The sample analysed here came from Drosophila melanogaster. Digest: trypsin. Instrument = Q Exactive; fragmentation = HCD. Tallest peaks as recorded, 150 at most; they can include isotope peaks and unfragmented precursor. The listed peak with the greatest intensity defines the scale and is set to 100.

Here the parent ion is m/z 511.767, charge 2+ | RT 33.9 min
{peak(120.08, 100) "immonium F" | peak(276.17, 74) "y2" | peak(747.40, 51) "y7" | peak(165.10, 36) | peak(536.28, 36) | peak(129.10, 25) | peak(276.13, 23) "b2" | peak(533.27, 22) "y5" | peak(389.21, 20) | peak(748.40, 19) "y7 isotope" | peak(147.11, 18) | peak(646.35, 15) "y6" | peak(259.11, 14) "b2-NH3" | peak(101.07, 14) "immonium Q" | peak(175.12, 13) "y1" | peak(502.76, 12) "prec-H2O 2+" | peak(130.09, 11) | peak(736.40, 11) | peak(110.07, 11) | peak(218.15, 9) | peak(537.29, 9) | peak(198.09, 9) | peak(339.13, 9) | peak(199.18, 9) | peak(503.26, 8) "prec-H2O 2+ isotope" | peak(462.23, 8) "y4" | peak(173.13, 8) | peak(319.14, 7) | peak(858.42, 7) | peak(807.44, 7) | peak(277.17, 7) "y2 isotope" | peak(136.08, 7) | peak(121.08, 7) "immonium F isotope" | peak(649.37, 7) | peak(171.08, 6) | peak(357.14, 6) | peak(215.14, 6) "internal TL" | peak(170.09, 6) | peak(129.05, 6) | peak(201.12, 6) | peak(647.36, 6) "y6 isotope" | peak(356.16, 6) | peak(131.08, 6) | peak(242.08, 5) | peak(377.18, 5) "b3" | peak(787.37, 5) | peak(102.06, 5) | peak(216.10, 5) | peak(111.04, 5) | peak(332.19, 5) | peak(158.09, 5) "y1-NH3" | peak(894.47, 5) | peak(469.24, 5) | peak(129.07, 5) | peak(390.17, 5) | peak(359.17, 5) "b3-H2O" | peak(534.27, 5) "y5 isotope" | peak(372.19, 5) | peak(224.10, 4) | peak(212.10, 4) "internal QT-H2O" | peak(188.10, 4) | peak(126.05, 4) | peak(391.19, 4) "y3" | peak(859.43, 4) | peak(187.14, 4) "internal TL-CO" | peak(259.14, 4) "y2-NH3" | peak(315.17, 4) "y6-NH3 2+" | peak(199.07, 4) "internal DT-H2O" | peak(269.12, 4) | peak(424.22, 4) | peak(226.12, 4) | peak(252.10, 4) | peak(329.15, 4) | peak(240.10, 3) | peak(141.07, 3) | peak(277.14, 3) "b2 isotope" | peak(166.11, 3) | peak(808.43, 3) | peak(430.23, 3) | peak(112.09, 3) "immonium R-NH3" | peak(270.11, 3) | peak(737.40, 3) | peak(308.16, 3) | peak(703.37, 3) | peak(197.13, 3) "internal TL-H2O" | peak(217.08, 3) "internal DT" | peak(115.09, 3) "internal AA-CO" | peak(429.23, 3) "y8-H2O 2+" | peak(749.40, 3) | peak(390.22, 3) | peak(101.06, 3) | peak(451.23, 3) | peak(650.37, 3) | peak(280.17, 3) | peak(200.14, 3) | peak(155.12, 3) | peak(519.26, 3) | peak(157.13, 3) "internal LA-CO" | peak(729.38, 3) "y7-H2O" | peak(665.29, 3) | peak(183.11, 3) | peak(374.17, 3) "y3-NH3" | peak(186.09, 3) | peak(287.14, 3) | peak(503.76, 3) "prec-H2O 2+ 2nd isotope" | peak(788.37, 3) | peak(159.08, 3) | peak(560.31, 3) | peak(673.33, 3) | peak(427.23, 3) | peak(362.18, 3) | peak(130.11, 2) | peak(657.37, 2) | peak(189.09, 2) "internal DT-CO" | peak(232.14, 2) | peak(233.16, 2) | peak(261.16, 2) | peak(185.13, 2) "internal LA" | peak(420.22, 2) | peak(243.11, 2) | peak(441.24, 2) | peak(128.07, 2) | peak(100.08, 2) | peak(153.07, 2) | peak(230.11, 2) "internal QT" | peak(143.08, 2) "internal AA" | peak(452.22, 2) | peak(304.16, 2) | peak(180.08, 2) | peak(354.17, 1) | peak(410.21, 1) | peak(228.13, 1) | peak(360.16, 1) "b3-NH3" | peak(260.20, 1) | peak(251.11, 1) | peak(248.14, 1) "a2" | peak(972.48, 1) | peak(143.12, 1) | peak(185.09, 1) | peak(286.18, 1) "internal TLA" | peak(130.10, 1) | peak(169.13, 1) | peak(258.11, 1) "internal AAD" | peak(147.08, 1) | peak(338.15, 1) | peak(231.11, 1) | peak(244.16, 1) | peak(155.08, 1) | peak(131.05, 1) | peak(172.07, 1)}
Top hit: FQTLAADTR
Confidence in the match: 99%
Next best: none close
Modifications: none
Monoisotopic mass: 1021.5193 Da
Taxon: Drosophila melanogaster
Apparently also in the isolation window: QSASIFGNAK/2 at m/z 511.77, with y1 147.11, b2 216.10, y2 218.15, b3 287.14, y3 332.19, y4 389.21, y5 536.28, y6 649.37, y7 736.40, y8 807.44, y9 894.47